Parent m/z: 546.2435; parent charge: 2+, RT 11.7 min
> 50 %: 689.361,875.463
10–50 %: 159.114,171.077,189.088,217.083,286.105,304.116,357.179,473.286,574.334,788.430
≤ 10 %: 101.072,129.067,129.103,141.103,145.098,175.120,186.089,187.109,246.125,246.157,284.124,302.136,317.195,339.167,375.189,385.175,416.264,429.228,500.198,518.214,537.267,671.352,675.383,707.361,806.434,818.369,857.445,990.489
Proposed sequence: SWDDQQGQK
Estimated probability: 60%
Labelled peaks: 101.072: Q immonium, 129.103: y1-H2O, 246.125: a2, 818.369: y7
Probably co-isolated: TDSVDTGVAAR, 2+, precursor 546.27. Ions: 175.120: y1, 217.083: b2, 246.157: y2, 304.116: b3, 317.195: y3, 416.264: y4, 473.286: y5, 574.334: y6, 689.361: y7, 788.430: y8, 875.463: y9, 990.489: y10

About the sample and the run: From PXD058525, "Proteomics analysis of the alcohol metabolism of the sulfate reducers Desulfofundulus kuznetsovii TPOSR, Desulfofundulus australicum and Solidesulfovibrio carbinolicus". The protease here was trypsin. Fragmentation by HCD; spectra measured on Orbitrap Exploris 480.